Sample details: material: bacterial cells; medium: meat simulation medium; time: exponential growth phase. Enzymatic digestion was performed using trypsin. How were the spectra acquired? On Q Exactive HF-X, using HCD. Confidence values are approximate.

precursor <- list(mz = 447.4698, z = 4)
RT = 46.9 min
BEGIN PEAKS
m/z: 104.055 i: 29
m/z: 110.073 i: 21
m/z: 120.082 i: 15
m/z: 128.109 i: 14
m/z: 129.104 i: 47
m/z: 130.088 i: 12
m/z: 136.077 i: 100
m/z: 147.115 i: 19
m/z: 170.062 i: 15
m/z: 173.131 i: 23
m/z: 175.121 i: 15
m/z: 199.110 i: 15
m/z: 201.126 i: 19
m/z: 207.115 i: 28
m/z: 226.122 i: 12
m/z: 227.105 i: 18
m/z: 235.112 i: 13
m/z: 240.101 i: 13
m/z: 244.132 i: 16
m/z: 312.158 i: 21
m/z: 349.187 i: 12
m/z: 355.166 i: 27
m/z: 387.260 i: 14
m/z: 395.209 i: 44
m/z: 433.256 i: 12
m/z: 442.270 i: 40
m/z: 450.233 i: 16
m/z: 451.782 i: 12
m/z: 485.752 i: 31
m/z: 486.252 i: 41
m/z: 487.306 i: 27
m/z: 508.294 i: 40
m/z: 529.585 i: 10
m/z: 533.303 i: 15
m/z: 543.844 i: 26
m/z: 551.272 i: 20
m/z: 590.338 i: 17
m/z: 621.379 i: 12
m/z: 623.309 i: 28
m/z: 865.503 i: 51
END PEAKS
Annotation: 104.055 = immonium M | 110.073 = immonium H | 136.077 = immonium Y | 173.131 = a2 | 175.121 = y1 | 201.126 = b2 | 235.112 = y4-NH3(2+) | 312.158 = y5(2+) | 349.187 = y3 | 355.166 = int(PEQ) | 450.233 = y7(2+) | 485.752 = y8(2+) | 486.252 = y4 | 529.585 = y13(3+) | 551.272 = y9(2+) | 623.309 = y5
Interpretation: VTPEQMMAYIHHSSR
P(correct): 99%
Modifications: none; Theoretical neutral mass: 1785.8291 Da; Share of listed intensity explained: 44%
Probably mixed in: YADKPFLLGYR, charge 3, m/z 448.25; its peaks: 395.209 = y3 | 508.294 = y4 | 621.379 = y5 | 865.503 = y7